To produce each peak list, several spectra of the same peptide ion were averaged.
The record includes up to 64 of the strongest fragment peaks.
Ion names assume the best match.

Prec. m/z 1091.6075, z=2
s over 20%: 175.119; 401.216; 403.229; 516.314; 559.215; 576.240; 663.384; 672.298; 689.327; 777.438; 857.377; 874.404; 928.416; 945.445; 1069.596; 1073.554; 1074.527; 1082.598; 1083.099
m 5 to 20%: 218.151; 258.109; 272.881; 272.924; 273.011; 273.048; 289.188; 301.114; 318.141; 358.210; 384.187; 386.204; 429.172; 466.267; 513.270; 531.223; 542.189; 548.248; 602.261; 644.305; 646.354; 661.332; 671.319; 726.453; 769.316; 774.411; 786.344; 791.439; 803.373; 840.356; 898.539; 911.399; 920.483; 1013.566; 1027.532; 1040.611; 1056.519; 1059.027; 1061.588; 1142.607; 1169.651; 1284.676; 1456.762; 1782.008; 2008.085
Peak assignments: 175.119: y(1), 401.216: y(3), 726.453: y(6), 1040.611: y(9), 1169.651: y(10), 1284.676: y(11), 777.438: y(13)++, 898.539: b(8), 1013.566: b(9), 1142.607: b(10), 1456.762: b(13), 1782.008: b(16), 2008.085: b(18), 384.187: y(3)-NH3, 1082.598: precursor-H2O++, 1083.099: precursor-NH3++
Best match: TITIAELRDEKGELLVPER [good, 90%]
Modified residues: none
Chemical formula: C95H164N26O32
Matched intensity: 28%
From protein: Type II NADH:quinone oxidoreductase (ndh, P00393)
Position in protein: 93-111
Order not fixed by the main ion series: T1-E6, L7-R8, K11-E13, L14-V16, P17-E18

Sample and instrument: Origin (species): Escherichia coli. Fragmented by HCD.